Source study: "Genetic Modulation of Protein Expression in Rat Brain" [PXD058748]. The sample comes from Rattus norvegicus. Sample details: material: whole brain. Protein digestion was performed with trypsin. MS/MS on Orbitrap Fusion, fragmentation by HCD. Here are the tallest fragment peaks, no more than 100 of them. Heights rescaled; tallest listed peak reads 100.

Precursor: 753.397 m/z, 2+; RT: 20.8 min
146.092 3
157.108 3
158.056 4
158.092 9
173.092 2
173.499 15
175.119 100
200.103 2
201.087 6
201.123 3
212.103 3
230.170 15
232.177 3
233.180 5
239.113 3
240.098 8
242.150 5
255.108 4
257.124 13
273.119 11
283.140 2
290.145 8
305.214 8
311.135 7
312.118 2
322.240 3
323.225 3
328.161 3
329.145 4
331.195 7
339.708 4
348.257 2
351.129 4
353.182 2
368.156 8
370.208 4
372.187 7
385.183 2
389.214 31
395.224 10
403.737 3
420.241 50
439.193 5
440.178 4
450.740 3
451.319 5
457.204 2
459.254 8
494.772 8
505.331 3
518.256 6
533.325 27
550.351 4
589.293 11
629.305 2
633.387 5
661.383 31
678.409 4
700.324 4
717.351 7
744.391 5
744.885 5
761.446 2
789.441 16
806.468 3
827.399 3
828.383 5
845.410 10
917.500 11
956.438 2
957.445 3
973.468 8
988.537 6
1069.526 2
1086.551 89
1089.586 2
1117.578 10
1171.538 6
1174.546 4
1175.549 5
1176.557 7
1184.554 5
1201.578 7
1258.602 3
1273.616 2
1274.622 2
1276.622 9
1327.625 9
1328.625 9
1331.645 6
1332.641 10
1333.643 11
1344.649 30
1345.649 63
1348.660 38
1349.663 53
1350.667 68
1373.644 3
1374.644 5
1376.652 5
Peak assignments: 175.119 -> y1 +R, 290.145 -> y2 +D, 389.214 -> y3 +V, 518.256 -> y4 +E, 589.293 -> y5 +A, 717.351 -> y6 +Q, 845.410 -> y7 +Q, 973.468 -> y8 +Q, 1086.551 -> y9 +L, 420.241 -> b1 +[+304.2071]-D, 533.325 -> b2 +L, 661.383 -> b3 +Q, 789.441 -> b4 +Q, 917.500 -> b5 +Q, 988.537 -> b6 +A, 1117.578 -> b7 +E, 157.108 -> y1-18, 158.092 -> y1-17, 273.119 -> y2-17, 372.187 -> y3-17, 700.324 -> y6-17, 827.399 -> y7-18, 828.383 -> y7-17, 956.438 -> y8-17, 1069.526 -> y9-17, 505.331 -> a2, 633.387 -> a3, 761.446 -> a4, 1089.586 -> a7, 744.391 -> parent-18^2+, 744.885 -> parent-17^2+, 173.092 -> internal AE-28, 200.103 -> internal QA, 201.087 -> internal AE, 242.150 -> internal LQ, 257.124 -> internal QQ, 311.135 -> internal QAE-18, 328.161 -> internal QQA, 329.145 -> internal QAE, 370.208 -> internal LQQ, 385.183 -> internal QQQ, 457.204 -> internal QQAE, 305.214 -> intact tag
Candidate: [+304.2071]-DLQQQAEVDR [very high, 99%]
Mods: a TMTpro tag on the N-terminus
Intensity explained: 51%
Species: Rattus norvegicus
Neutral mass: 1504.779 Da
Stretches of unproven order: none